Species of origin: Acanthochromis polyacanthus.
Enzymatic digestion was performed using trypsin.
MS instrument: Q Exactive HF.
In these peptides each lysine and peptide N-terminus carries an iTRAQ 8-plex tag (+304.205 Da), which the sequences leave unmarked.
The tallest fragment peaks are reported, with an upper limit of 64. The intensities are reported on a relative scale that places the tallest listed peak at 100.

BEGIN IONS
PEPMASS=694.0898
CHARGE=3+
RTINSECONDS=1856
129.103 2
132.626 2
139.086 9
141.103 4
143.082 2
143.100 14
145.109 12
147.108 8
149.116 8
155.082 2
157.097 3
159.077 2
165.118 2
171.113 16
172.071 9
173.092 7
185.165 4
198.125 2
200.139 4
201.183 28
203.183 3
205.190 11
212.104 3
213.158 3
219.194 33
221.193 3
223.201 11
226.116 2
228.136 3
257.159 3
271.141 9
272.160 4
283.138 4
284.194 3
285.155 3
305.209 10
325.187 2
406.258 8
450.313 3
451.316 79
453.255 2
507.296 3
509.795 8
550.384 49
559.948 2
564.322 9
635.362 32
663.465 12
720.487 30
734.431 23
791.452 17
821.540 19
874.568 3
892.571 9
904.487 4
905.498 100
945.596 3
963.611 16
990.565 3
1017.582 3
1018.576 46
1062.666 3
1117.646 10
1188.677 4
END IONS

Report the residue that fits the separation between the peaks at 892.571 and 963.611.
Taking the difference yields 71.040, in agreement with alanine (A), residue mass 71.037.

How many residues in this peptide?
It has 16 residues.

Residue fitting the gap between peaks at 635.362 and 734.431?
That is a gap of 99.069, so it matches valine (V) (residue mass 99.068).

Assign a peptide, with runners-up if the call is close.
TTGAVGNIVAATGLVK, probability 99%

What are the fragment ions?
129.103 int VG-CO; 143.082 int AA; 155.082 int AT-H2O; 157.097 int VG; 171.113 int AV; 172.071 int GN; 173.092 int AT; 185.165 int IV-CO; 213.158 int IV; 271.141 int VGN; 272.160 int TGL; 284.194 int IVA; 285.155 int GNI; 305.209 whole tag; 406.258 b1; 451.316 y1; 550.384 y2; 564.322 b3; 635.362 b4; 663.465 y3; 720.487 y4; 734.431 b5; 791.452 b6; 821.540 y5; 874.568 y6-H2O; 892.571 y6; 905.498 b7; 945.596 y7-H2O; 963.611 y7; 1018.576 b8; 1117.646 b9; 1188.677 b10

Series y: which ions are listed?
y1, y2, y3, y4, y5, y6 and y7.

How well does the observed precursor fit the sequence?
The m/z calculates to 694.0910, so the error is -1.8 ppm.